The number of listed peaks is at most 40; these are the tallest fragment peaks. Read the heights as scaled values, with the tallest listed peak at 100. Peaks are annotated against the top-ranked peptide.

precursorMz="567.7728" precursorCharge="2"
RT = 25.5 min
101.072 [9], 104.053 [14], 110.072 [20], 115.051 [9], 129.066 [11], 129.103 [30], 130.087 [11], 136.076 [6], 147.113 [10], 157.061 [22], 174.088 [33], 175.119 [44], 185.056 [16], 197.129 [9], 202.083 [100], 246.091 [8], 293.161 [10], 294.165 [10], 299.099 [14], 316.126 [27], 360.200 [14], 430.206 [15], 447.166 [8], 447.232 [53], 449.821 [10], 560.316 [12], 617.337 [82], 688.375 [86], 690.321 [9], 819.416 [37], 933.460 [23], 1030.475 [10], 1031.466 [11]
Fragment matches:
b2: 202.083
y7: 688.375
y6: 617.337
y4: 447.232
y1: 175.119
y8: 819.416
a2: 174.088
b3: 316.126
y9: 933.460
b2-NH3: 185.056
y4-NH3: 430.206
b3-NH3: 299.099
imm(M): 104.053
y3: 360.200
y5: 560.316
int(AG): 129.066
imm(Q): 101.072
b4: 447.166
int(NM): 246.091
Proposed sequence: NSNMAGISGQR (very strong, 99%)
Elemental formula: C43H75N17O17S | Monoisotopic mass: 1133.5248 Da | Precursor mass error: +5.5 ppm | Matched intensity: 78% | Bond coverage: 8 of 10 | Measured neutral mass: 1133.531 Da

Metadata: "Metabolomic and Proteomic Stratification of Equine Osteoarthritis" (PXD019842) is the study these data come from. The sample originates from Equus caballus. Recorded for this sample: material: synovial fluid; extract: ProteoMiner depleted. The proteins were cleaved with trypsin. Measurements were performed with Q Exactive as the instrument.